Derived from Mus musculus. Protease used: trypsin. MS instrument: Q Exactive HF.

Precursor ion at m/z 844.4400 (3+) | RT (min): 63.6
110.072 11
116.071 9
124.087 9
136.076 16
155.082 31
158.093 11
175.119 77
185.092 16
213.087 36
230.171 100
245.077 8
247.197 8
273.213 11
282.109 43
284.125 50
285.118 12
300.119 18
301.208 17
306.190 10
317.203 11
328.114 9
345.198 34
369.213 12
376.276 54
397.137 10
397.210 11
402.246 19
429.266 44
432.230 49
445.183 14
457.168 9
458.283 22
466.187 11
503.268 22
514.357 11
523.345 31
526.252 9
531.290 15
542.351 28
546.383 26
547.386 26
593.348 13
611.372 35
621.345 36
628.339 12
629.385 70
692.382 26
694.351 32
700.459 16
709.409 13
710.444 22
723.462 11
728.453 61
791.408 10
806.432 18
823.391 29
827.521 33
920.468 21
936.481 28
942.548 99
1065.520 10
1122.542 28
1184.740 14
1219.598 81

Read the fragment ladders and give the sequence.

The precursor ion (m/z 844.4400, charge 3+) has a neutral mass of 2530.298 Da.

y series from the C-terminal end, starting value H2O + H+ (19.018):
y1 175.119: +156.101 = R
y3 402.246: +227.127 = a gap that may be A + R, or L/I + N, or Q + V (this step gives no order)
y4 531.290: +129.044 = E
y5 694.351: +163.061 = Y
y6 823.391: +129.040 = E
y7 936.481: +113.090 = L/I
y8 1065.520: +129.039 = E
y9 1122.542: +57.022 = G
y10 1219.598: +97.056 = P
From the end of the y ladder to the whole peptide (MH+): 1311.71 = residues left unassigned

Starting from a proton (1.007), the b series reads from the N-terminus:
b1 301.208: +300.201 = A with the terminal +229.16
b2 429.266: +128.058 = Q
b3 542.351: +113.085 = L/I
b4 629.385: +87.034 = S
b5 728.453: +99.068 = V
b6 827.521: +99.068 = V
b7 942.548: +115.027 = D

Given the precursor mass, the b ion at 942.548 and the y ion at 1219.598 break bonds that are 370.17 apart: residues left unassigned

So far the sequence reads (tmt)-AQLSVVD{370.17}PGELEYE{227.127}R, with masses in place of the unread parts. Leu and Ile weigh the same, so both are written L.

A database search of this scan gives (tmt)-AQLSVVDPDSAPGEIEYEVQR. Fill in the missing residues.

PDSA weighs 370.149, for the gap of 370.17.
VQ weighs 227.127, for the gap of 227.127.
Peptide mass: 2530.275 Da (calculated).

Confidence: 99%
Fragment annotation: 230.17 tag ion; 942.55 b(7); 1219.60 y(10); 175.12 y(1); 629.39 b(4); 728.45 b(5); 284.13 internal-PGE; 429.27 b(2); 282.11 internal-PDS-H2O; 213.09 internal-DP; 611.37 b(4)-H2O; 827.52 b(6); 694.35 y(5); 155.08 internal-PG; 823.39 y(6); 542.35 b(3); 936.48 y(7); 1122.54 y(9); 710.44 b(5)-H2O; 402.25 y(3); 300.12 internal-PDS; 301.21 b(1); 136.08 Imm-Y; 185.09 internal-DP-CO; 700.46 a(5); 531.29 y(4); 158.09 y(1)-NH3; 397.21 internal-PGEI; 514.36 a(3); 273.21 a(1); 1065.52 y(8); 328.11 internal-DPD; 526.25 internal-PGEIE